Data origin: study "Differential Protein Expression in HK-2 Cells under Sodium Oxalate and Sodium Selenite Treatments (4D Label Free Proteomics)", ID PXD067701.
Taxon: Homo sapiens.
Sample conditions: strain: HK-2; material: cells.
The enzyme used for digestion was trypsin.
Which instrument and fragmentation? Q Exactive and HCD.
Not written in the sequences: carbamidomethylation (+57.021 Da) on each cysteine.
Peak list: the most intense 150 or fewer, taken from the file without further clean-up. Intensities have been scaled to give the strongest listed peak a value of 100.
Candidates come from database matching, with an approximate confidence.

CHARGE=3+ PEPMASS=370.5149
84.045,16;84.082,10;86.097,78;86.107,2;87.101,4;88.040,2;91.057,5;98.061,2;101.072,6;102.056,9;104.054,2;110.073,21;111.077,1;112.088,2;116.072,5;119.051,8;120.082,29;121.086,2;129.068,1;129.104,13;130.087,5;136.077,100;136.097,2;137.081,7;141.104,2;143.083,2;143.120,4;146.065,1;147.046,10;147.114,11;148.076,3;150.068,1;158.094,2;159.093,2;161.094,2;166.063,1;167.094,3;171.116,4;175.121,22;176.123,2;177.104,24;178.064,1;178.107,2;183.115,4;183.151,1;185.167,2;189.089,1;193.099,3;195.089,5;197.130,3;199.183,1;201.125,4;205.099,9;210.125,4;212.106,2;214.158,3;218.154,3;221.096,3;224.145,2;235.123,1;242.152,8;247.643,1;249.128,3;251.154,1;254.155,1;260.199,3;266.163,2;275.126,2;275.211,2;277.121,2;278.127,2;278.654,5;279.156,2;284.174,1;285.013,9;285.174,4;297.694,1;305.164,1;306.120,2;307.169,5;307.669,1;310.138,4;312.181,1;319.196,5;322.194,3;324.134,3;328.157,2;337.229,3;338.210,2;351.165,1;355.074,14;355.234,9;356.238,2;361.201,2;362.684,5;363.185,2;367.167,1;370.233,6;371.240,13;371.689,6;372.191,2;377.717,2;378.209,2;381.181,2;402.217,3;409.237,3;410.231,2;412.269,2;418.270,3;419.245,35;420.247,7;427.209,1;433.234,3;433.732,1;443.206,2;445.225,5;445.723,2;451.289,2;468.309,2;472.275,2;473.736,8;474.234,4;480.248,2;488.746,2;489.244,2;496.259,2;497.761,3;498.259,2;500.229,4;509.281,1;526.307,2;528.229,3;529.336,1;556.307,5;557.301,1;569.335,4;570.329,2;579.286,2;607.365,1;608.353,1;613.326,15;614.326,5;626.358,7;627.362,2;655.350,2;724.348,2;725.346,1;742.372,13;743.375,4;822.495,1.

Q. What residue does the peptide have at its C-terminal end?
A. Arginine [R].

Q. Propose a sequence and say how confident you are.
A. YGFEGHPFR [secure]

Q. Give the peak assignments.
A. imm. E-18 at 84.05 | imm. E at 102.06 | imm. H at 110.07 | imm. H iso1 at 111.08 | imm. R-17 at 112.09 | imm. F at 120.08 | imm. F iso1 at 121.09 | imm. Y at 136.08 | imm. Y iso1 at 137.08 | y(1)-17 at 158.09 | int. GH-28 at 167.09 | y(1) at 175.12 | y(1) iso1 at 176.12 | int. GF-28 at 177.10 | int. GF-28 iso1 at 178.11 | a(2) at 193.10 | int. GH at 195.09 | int. GF at 205.10 | y(3)^2+ at 210.13 | b(2) at 221.10 | int. HP at 235.12 | int. FE-28 at 249.13 | int. FE at 277.12 | y(4)^2+ at 278.65 | y(4)^2+ iso1 at 279.16 | y(2)-17 at 305.16 | y(5)^2+ at 307.17 | y(5)^2+ iso1 at 307.67 | y(2) at 322.19 | int. EGH at 324.13 | y(6)-18^2+ at 362.68 | y(6)-18^2+ iso1 at 363.19 | y(3)-17 at 402.22 | y(3) at 419.25 | y(3) iso1 at 420.25 | y(7)^2+ at 445.23 | y(7)^2+ iso1 at 445.72 | y(8)^2+ at 473.74 | y(8)^2+ iso1 at 474.23 | y(4) at 556.31 | y(5) at 613.33 | y(5) iso1 at 614.33 | y(6) at 742.37 | y(6) iso1 at 743.38

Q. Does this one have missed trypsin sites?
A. The peptide contains none.

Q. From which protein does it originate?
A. NADH dehydrogenase [ubiquinone] iron-sulfur protein 3, mitochondrial (NDUFS3, O75489), residues 191 to 199.